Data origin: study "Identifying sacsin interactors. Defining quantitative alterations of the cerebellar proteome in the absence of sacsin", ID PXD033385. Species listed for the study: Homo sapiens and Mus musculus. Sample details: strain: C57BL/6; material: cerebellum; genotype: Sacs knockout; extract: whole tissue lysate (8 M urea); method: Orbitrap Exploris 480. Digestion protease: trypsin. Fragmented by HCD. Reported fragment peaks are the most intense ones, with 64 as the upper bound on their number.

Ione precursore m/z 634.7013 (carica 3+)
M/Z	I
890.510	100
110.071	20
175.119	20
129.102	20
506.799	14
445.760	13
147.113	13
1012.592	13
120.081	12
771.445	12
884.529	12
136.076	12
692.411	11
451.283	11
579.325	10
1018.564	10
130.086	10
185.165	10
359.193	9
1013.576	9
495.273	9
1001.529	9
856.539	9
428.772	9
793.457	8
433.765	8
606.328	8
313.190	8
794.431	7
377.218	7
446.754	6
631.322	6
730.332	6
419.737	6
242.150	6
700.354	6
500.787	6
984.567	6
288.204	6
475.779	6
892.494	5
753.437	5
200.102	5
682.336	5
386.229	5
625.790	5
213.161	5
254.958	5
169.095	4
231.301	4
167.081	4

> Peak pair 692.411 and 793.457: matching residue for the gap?
The gap amounts to 101.046; the matching residue is threonine (T) at residue mass 101.048.

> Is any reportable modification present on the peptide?
No, none.

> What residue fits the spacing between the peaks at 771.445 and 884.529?
The gap equals 113.084 and corresponds to leucine or isoleucine (L/I), which has a residue mass of 113.084.

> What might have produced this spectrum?
#1 RKVTQGTLQPTLYQIR (prob. 99%)

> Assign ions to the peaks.
136.076  imm Y
175.119  y(1)+
242.150  LQ internal
288.204  y(2)+
377.218  b(7)-H2O++
386.229  b(7)++
433.765  b(8)-H2O++
445.760  y(7)++
500.787  y(8)-H2O++
506.799  b(9)++
579.325  y(4)+
692.411  y(5)+
753.437  b(7)-H2O+
771.445  b(7)+
793.457  y(6)+
856.539  a(8)+
884.529  b(8)+
890.510  y(7)+
1001.529  y(8)-NH3+
1012.592  b(9)+
1018.564  y(8)+

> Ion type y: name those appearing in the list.
y1, y2, y4, y5, y6, y7 and y8.

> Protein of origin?
Protein flightless-1 homolog (Flii, Q9JJ28, Mus musculus), residues 1047 to 1062.